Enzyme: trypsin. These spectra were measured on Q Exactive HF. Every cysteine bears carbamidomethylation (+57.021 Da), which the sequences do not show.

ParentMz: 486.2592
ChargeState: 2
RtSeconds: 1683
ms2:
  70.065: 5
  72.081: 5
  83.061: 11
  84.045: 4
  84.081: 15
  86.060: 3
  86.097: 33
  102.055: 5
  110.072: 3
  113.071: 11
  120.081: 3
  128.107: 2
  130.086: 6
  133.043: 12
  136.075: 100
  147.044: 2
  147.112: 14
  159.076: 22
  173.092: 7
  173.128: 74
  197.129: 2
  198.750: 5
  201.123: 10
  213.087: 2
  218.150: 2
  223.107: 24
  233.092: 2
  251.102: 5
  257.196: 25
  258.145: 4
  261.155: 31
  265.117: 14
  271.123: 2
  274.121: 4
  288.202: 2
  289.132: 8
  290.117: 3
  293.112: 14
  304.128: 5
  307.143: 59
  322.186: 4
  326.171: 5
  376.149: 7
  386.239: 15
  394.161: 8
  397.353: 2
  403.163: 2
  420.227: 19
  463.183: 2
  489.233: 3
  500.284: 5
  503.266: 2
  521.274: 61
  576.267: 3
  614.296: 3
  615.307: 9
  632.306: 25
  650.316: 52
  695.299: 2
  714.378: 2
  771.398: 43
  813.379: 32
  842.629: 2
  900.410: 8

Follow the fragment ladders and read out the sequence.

The neutral mass is 970.504 Da for the 2+ precursor at m/z 486.2592.

Reading from the C-terminal end, the y series starts at water plus a proton (19.018):
y1 147.112: +128.094 = K
y2 218.150: +71.038 = A
y4 386.239: +168.089 = a gap (could be A + P, in either order)
y5 500.284: +114.045 = N
y6 615.307: +115.023 = D
y7 714.378: +99.071 = V
y8 771.398: +57.020 = G
The last y ion falls 200.11 short of MH+, which corresponds to a gap (could be L/I + S, or T + V, in either order)

Reading the b ions from the N-terminus, with a proton (1.007) as the start:
b2 201.123: +200.116 = a gap (could be L/I + S, or T + V, in either order)
b3 258.145: +57.022 = G

What the steps support is (200.116 Da)GVDN(168.089 Da)AK; they leave the rest open.

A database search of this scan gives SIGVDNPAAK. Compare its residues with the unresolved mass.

200.116 = SI (calculated 200.116)
168.089 = PA (calculated 168.090)
Total: 970.508 Da calculated, 970.504 Da from the precursor.

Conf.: confident
Peaks accounted for: 70.07 -> P immonium | 72.08 -> V immonium | 84.08 -> K-NH3 immonium | 86.10 -> L/I immonium | 130.09 -> y1-NH3 | 147.11 -> y1 | 173.13 -> a2 | 201.12 -> b2 | 218.15 -> y2 | 258.15 -> b3 | 386.24 -> y4 | 500.28 -> y5 | 615.31 -> y6 | 714.38 -> y7 | 771.40 -> y8
Likely co-fragmented peptide: ASYETLCK, 2+, precursor 486.23. Ions: 159.08 -> b2 | 307.14 -> y2 | 420.23 -> y3 | 521.27 -> y4 | 650.32 -> y5 | 813.38 -> y6 | 900.41 -> y7